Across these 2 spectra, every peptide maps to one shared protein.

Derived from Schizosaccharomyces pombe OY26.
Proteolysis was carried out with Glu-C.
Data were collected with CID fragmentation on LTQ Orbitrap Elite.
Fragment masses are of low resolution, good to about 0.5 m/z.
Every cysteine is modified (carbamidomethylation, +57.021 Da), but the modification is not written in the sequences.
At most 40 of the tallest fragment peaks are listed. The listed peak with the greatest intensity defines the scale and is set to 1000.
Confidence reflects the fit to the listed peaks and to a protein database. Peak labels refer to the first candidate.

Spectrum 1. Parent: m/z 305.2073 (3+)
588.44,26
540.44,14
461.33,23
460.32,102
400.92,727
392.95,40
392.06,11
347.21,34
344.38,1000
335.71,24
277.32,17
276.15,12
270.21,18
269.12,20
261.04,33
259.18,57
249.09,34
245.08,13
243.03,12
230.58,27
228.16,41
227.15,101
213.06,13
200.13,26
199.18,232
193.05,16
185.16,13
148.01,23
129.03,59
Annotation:
ion	m/z
y1	148.01
y3	347.21
y4	460.32
y4++	230.58
y5	588.44
y6++	344.38
y7++	400.92
b2	227.15
y2-NH3	259.18
a2	199.18
y4 M+1	461.33
Peptide: LLVKLAKE 99%

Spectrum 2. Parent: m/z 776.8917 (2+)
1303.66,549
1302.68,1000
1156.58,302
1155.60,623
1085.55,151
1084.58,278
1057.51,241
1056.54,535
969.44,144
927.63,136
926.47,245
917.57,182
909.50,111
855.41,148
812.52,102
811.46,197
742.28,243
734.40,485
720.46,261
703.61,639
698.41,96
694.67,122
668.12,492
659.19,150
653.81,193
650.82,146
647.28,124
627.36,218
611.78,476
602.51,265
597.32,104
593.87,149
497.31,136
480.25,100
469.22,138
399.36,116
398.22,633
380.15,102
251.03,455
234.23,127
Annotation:
ion	m/z
y4	469.22
y6	627.36
y7	742.28
y8	855.41
y9	969.44
y10	1056.54
y11	1155.60
y12	1302.68
y13++	720.46
b2	251.03
b3	398.22
b4	497.31
b6	698.41
b7	811.46
b8	926.47
b10	1084.58
b11++	611.78
b12++	668.12
b13++	703.61
b3-H2O	380.15
b4-NH3	480.25
b8-NH3	909.50
b3 M+1	399.36
b7 M+1	812.52
b8 M+1	927.63
y10 M+1	1057.51
b10 M+1	1085.55
y11 M+1	1156.58
y12 M+1	1303.66
Peptide: LHFVSNIDGTHLAE 99%

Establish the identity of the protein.
Glucose-6-phosphate isomerase (pgi1, P78917).

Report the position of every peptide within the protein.
LLVKLAKE (72-79), LHFVSNIDGTHLAE (186-199).

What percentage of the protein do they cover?
Coverage by residue: 22 of 550 (4%).